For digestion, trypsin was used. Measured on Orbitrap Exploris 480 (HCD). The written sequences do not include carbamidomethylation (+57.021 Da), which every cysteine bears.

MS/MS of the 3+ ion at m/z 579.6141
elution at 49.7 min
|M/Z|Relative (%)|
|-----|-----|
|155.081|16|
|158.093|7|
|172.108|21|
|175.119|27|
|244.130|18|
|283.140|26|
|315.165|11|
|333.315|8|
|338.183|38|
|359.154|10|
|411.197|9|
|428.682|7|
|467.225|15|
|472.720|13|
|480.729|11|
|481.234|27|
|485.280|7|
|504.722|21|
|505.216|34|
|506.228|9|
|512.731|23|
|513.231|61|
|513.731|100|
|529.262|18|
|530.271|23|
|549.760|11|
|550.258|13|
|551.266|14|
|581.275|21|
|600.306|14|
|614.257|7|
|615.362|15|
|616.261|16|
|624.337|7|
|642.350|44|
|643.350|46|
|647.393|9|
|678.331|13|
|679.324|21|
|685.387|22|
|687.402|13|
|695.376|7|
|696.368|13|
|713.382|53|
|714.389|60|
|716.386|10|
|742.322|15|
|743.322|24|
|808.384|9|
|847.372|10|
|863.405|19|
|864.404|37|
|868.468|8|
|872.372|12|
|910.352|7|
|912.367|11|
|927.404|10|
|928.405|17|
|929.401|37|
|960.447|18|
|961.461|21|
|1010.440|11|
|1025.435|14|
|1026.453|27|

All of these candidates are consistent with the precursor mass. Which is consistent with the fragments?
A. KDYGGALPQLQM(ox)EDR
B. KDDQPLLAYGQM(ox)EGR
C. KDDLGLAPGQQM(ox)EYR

C
Totals of matched b and y ions: 2 for A, 5 for B and 12 for C.

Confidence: 0.99
What each peak is:
175.119 → y1
338.183 → y2
467.225 → y3
614.257 → y4
742.322 → y5
927.404 → y7
512.731 → y8²⁺
244.130 → b2
359.154 → b3
529.262 → b5
642.350 → b6
713.382 → b7
158.093 → y1-NH3
863.405 → y7-CH4SO
480.729 → y8-CH4SO²⁺
624.337 → b6-H2O
695.376 → b7-H2O
696.368 → b7-NH3
685.387 → a7
283.140 → int. PGQ
411.197 → int. PGQQ